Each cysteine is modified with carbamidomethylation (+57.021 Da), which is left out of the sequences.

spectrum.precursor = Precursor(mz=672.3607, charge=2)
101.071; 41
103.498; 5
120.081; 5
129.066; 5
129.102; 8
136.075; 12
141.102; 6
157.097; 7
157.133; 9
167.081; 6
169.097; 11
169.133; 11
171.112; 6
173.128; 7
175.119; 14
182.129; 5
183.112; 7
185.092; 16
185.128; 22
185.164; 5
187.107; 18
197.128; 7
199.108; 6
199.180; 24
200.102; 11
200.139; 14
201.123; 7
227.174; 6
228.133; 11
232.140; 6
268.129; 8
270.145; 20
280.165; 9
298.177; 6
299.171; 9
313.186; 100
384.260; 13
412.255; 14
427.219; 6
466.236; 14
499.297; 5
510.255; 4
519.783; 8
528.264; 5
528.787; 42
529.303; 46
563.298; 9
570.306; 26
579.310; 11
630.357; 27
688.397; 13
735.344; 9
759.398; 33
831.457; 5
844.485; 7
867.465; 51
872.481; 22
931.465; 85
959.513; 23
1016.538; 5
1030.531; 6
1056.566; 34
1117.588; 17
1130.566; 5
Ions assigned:
mz,ion
175.119,y1
232.140,y2
529.303,y5
630.357,y6
759.398,y7
872.481,y8
959.513,y9
1056.566,y10
528.787,y10++
579.310,y11++
187.107,b2
519.783,y10-H2O++
570.306,y11-H2O++
169.097,b2-H2O
270.145,b3-H2O
280.165,internal PSL-H2O
298.177,internal PSL
427.219,internal PSLE
528.264,internal PSLET
Ranked matches:
1. VSTPSLETPLSGR (0.99)
Mods: none
Formula: C57H98N16O21
Calculated monoisotopic mass: 1342.7092 Da
Precursor error: -1.8 ppm
Residues whose order the peaks leave open: V1-S2, P9-S11

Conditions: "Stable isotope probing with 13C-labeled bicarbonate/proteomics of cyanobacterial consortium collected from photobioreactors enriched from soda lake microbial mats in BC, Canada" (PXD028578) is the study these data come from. Recorded for this sample: organism: cyanobacterial consortium (Candidatus Phormidium alkaliphilum with heterotrophic bacteria); material: cell pellet; treatment: 13C-bicarbonate (2% 13C); setting: stirred photobioreactor, 16:8 h light:dark. The digest was prepared with trypsin. Peptides were fragmented with HCD and the spectra were recorded on Q Exactive.